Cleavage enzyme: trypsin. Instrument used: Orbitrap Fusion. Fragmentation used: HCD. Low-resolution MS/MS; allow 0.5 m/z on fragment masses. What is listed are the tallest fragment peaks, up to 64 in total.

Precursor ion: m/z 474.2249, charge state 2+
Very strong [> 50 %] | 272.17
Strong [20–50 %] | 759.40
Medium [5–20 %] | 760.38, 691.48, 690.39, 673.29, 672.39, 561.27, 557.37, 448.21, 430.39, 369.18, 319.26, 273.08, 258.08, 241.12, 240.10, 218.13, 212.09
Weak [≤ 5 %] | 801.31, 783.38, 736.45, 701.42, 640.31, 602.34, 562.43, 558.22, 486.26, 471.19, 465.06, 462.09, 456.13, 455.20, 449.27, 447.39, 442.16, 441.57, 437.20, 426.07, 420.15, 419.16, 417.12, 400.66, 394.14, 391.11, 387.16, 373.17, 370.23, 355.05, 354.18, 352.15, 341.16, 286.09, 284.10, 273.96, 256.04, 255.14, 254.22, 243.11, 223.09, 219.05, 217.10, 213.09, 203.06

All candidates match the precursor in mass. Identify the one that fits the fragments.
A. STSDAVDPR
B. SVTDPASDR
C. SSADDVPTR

Candidate A.

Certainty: 99%
Peak annotations: y2 = 272.17 | y7 = 759.40 | b6 = 561.27 | y6 = 672.39 | y5 = 557.37 | y7 iso1 = 760.38 | y3-18 = 369.18 | b3-18 = 258.08 | y6 iso1 = 673.29 | y2-17 = 255.14 | b4-18 = 373.17 | b6 iso1 = 562.43 | y3 = 387.16 | y4 = 486.26 | y5 iso1 = 558.22 | b4 = 391.11 | y2-18 = 254.22